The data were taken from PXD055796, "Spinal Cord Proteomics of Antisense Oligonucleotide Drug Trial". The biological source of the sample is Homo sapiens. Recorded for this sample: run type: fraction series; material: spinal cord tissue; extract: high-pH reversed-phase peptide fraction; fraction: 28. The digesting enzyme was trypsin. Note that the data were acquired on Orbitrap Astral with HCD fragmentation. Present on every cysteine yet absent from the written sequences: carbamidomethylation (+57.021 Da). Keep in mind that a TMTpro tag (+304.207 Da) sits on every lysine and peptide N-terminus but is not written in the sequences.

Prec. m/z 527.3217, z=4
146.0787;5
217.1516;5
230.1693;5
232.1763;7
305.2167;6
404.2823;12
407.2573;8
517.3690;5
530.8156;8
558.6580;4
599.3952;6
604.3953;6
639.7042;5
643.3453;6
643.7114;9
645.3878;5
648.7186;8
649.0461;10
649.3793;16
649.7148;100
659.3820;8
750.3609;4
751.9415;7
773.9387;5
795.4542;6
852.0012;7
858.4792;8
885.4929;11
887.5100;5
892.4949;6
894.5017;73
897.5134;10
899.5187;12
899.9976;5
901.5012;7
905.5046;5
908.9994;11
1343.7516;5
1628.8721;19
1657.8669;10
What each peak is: 599.3952 y5^2 | 751.9415 y8^2 | 795.4542 y9^2 | 852.0012 y10^2 | 404.2823 b1 | 517.3690 b2 | 604.3953 b3 | 659.3820 y6-17^2 | 305.2167 intact tag
Best match: VLSPADKTNVK with a sodium ion in place of a proton (+21.982 Da) (unlocalised)
ID confidence: about even